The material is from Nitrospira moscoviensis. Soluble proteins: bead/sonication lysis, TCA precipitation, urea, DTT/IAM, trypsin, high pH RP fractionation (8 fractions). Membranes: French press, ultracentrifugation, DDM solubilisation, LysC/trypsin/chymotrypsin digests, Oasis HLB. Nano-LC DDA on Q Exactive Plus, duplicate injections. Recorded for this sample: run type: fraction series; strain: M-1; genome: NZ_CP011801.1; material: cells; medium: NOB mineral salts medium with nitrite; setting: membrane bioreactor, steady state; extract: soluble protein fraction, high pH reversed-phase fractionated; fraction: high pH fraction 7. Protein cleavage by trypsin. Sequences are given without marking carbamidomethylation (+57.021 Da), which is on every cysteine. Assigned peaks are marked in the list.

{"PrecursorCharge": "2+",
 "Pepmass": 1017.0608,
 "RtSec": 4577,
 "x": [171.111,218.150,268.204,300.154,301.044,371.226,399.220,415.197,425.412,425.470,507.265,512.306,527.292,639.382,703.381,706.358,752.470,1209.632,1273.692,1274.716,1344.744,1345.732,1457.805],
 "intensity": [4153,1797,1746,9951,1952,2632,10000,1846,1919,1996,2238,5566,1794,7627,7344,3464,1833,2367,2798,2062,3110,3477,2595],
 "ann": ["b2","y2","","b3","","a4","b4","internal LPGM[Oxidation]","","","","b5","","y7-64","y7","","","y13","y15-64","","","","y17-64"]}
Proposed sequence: GIEVIIAGAGGAAHLPGM[Oxidation]LAAK, 90%
Modifications: oxidation on M18
Formula: C90H153N25O26S
Precursor error: -3.4 ppm
Explained intensity: 70%
From protein: N5-carboxyaminoimidazole ribonucleotide mutase (purE, A0A0K2GI72)
Residues: 78-99
Taxon: Nitrospira moscoviensis
Neutral mass: 2032.107 Da
Order taken from the database: G1-I2, I6-A9, G10-L15, P16-A20, A21-K22